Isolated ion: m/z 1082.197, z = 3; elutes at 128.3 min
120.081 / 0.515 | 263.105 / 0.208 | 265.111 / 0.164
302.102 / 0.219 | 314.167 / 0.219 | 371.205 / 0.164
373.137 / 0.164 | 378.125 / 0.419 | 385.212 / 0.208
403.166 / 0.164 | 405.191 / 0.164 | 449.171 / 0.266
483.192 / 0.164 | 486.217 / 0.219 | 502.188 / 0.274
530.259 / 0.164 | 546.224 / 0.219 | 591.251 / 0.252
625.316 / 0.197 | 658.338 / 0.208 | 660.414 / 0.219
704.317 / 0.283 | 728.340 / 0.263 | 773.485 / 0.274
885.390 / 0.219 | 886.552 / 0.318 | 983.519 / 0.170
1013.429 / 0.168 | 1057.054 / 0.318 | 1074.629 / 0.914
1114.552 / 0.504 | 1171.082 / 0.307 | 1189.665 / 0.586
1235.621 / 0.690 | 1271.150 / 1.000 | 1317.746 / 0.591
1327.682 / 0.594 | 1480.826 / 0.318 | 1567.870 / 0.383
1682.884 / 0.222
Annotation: y22++ 1271.15, y9+ 1074.63, y21++ 1235.62, y23++ 1327.68, y11+ 1317.75, y10+ 1189.67, immonium F 120.08, y19++ 1114.55, y13+ 1567.87, y18++ 1057.05, y7+ 886.55, y12+ 1480.83, y20++ 1171.08, b7+ 704.32, y6+ 773.49, b5-H2O+ 502.19, internal AFDD 449.17, b6+ 591.25, y14+ 1682.88, internal FD 263.11, internal AIAE 385.21
Candidate: AAFDDAIAELDTLSEDSYKDSTLIMQLLR (confidence 0.99)
Mods: none
Molecular formula: C141H226N34O51S
Monoisotopic mass: 3243.5857 Da
Backbone bonds with an ion: 14 of 28
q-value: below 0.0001
Residues whose order the peaks leave open: A1-A6, T12-E15, S21-T22, I24-R29

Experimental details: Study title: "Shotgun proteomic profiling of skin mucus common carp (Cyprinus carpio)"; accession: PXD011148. The sample was sourced from Cyprinus carpio. Recorded for this sample: material: skin mucus; treatment: non-exposed control; group: non-exposed control. Protease: trypsin. Source instrument: TripleTOF 5600.